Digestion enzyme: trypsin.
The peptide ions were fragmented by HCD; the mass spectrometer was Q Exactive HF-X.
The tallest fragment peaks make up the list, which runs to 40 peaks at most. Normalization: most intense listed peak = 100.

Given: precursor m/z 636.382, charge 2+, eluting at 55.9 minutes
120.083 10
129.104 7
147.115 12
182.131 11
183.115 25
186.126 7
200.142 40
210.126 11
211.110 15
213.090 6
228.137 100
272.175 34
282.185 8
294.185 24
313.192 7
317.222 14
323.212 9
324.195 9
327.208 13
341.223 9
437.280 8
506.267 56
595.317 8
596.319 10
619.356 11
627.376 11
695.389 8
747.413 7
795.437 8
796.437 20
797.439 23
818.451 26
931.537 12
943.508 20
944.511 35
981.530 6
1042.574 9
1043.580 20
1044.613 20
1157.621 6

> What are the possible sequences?
QVLLAQIPDFK
Match confidence: high

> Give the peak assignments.
147.115 = y(1) | 294.185 = y(2) | 506.267 = y(4) | 619.356 = y(5) | 747.413 = y(6) | 818.451 = y(7) | 931.537 = y(8) | 1044.613 = y(9) | 228.137 = b(2) | 341.223 = b(3) | 129.104 = y(1)-H2O | 210.126 = b(2)-H2O | 211.110 = b(2)-NH3 | 323.212 = b(3)-H2O | 324.195 = b(3)-NH3 | 437.280 = b(4)-NH3 | 200.142 = a(2) | 627.376 = precursor-H2O^2+ | 213.090 = PD internal | 313.192 = LAQ internal | 120.083 = imm F